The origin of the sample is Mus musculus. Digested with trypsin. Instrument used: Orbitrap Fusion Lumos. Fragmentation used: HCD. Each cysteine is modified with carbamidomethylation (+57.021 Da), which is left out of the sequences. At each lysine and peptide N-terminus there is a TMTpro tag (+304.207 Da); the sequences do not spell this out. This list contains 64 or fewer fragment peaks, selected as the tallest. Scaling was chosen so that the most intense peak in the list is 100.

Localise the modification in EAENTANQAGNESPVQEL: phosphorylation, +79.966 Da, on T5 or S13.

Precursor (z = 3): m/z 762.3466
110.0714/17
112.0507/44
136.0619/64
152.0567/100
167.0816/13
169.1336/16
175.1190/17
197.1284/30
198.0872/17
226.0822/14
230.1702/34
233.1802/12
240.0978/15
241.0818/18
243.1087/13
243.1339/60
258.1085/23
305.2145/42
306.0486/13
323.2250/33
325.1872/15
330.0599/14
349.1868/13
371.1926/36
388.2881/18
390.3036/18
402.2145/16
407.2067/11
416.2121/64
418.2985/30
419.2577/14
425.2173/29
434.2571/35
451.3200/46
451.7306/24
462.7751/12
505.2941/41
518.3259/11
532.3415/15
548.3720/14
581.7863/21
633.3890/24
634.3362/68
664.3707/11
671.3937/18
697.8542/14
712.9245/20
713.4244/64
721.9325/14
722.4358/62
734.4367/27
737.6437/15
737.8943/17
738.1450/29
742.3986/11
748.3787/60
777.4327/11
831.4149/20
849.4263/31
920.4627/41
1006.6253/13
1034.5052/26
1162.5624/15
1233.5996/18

The modification resides on S13; written in full, EAENTANQAGNES[Phospho]PVQEL. A fit to b5 at 849.4263, b6 at 920.4627 and b7 at 1034.5052 is obtained with S13 and not with T5.

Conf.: almost certain, 99%
Peak assignments: int. AGN = 243.1087; y2-H2O = 243.1339; intact tag = 305.2145; int. PVQ = 325.1872; y3-H2O = 371.1926; b1 = 434.2571; b2 = 505.2941; b3 = 634.3362; b4 = 748.3787; b5-H2O = 831.4149; b5 = 849.4263; b6 = 920.4627; b7 = 1034.5052; b8 = 1162.5624; b9 = 1233.5996